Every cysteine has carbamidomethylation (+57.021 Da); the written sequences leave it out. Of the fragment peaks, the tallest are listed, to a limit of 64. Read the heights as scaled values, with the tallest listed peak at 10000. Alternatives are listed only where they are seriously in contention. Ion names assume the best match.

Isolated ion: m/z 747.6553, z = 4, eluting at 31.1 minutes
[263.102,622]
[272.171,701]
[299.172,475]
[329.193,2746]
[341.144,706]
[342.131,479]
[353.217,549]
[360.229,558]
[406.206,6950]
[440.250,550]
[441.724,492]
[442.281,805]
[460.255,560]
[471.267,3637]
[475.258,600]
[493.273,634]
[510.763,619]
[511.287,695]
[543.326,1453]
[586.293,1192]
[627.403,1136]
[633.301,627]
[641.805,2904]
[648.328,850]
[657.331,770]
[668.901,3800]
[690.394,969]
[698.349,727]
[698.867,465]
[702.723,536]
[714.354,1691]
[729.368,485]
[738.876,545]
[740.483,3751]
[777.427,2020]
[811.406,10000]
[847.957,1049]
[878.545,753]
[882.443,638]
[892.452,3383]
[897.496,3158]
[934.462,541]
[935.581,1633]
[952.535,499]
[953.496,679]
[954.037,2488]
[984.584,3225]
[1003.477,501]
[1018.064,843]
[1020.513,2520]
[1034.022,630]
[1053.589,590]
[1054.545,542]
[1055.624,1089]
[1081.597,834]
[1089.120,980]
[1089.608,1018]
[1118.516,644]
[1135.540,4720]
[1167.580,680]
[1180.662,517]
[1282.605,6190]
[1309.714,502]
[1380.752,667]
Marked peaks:
341.144 → internal PGAN[Deamidated]
342.131 → internal PDE
406.206 → y9(2+)
441.724 → y10(2+)
471.267 → y5
586.293 → y6
627.403 → b5
657.331 → y7
702.723 → b19(3+)
714.354 → y8
740.483 → b6
811.406 → y9
847.957 → b15(2+)
882.443 → y10
897.496 → b16(2+)
954.037 → b17(2+)
1018.064 → b18(2+)
1053.589 → b19(2+)
1081.597 → b9
1180.662 → b10
1309.714 → b11
1380.752 → b12
Proposed peptide: FRLPILPDEVEAKGEVLQAAPGAN[Deamidated]GPAAR (0.99)
Modified residues: deamidation on N24
Elemental formula: C133H215N37O41
Monoisotopic mass: 2986.5876 Da
Explained intensity: 44%
Cleavages seen: 16 of 28
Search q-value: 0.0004
Taxon: Myxococcus xanthus
Observed mass: 2986.592 Da
Order not shown by the fragments: F1-I5, P7-E9, K13-E15, G25-R29

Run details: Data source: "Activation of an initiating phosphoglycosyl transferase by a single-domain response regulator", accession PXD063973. The sample was sourced from Myxococcus xanthus DK 1622. Digestion protease: trypsin. The mass spectrometer used was Orbitrap Exploris 480, with HCD as the fragmentation method.